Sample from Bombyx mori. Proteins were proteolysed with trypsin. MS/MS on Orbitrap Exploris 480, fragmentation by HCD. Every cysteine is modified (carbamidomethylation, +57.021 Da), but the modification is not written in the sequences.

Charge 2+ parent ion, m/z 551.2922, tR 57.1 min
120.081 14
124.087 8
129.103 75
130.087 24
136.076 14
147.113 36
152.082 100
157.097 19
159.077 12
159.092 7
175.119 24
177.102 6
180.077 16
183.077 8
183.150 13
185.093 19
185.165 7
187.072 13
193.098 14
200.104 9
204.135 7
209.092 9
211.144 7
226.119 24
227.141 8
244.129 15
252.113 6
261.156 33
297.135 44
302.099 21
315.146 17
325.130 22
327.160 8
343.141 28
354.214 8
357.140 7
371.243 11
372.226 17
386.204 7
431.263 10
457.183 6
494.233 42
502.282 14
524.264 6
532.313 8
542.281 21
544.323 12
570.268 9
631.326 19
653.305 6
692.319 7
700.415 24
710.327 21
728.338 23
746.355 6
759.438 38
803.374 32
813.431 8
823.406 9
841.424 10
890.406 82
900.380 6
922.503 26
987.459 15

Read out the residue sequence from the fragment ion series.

Converting the precursor at m/z 551.2922 (2+) to neutral mass gives 1100.570 Da.

The y ladder begins at 19.018 (water plus a proton) and is read from the C-terminus:
y1 147.113: +128.095 = K
y2 261.156: +114.043 = N
y4 431.263: +170.107 = a gap (could be A + V, or G + L/I, in either order)
y5 532.313: +101.050 = T
y 759.438: +227.125 = a gap (could be A + R, or L/I + N, or Q + V, in either order)
y 922.503: +163.065 = Y
Mass difference, last y ion to MH+: 179.07 = H with the terminal +42.01

b fragments, read from the N-terminus, starting with one proton (1.007):
b1 180.077: +179.070 = H with the terminal +42.01
b2 343.141: +163.064 = Y
b 457.183: +114.042 = possibly N, or G + G
b 570.268: +113.085 = L/I
b 728.338: +158.070 = a gap (could be A + S, or G + T, in either order)
b 841.424: +113.086 = L/I
Step from the last b ion to MH+ less water: 242.14 = a gap (could be E + L/I, or K + N, in either order)

Between the cleavages of b 728.338 and y 431.263, by the precursor mass: 57.02 = G

Combined: [Acetyl]-HY[114.042]LTGLNK. These steps give only the mass of each gap. L = Leu or Ile.

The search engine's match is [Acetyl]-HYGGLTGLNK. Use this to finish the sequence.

- GG: calculated 114.043, observed 114.042
Its calculated mass is 1100.561 Da, and the precursor gives 1100.570.

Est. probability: 0.85
Assigned peaks:
  129.103 y1-H2O
  130.087 y1-NH3
  136.076 immonium Y
  147.113 y1
  152.082 a1
  159.077 int TG
  180.077 b1
  244.129 y2-NH3
  261.156 y2
  315.146 a2
  325.130 b2-H2O
  327.160 b6-H2O++
  343.141 b2
  386.204 int TGLN
  431.263 y4
  457.183 b4
  532.313 y5
  542.281 parent-H2O++
  570.268 b5
  653.305 b6-H2O
  710.327 b7-H2O
  728.338 b7
  759.438 y8
  813.431 a8
  823.406 b8-H2O
  841.424 b8
  922.503 y9